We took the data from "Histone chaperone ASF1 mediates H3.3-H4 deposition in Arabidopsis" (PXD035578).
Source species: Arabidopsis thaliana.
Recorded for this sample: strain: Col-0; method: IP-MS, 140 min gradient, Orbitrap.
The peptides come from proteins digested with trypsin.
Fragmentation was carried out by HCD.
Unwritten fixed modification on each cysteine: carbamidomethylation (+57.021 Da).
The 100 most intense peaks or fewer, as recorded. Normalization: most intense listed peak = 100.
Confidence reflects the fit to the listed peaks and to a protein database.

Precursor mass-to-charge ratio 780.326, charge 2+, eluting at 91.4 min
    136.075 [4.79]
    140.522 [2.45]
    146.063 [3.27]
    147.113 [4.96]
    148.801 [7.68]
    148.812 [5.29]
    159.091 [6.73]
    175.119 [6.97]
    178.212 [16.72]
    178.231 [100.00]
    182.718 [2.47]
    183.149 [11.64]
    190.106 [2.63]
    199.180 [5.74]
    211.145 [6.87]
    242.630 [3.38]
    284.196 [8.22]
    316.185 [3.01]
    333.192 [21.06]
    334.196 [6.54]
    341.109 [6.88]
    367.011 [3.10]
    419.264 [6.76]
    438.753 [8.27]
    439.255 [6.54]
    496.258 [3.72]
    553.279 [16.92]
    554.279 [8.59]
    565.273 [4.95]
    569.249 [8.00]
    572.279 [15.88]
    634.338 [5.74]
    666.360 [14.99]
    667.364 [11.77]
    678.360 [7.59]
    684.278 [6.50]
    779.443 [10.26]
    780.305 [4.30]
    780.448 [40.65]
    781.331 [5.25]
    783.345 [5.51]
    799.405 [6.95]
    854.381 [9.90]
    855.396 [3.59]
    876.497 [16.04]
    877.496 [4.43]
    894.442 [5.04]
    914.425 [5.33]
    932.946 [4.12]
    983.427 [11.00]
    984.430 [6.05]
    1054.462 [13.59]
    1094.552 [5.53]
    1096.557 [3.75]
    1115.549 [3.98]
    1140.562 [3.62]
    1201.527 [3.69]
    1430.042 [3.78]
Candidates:
  ENDFAEAVDCFSR: 99%
Molecular formula: C65H94N18O25S; Cleavages seen: 8 of 12; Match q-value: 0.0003; Precursor neutral mass: 1558.637 Da
Ions assigned:
175.119,y1
341.109,b3-H2O
569.249,y4
684.278,y5
783.345,y6
854.381,y7
983.427,y8
984.430,y8 iso1
1054.462,y9
1201.527,y10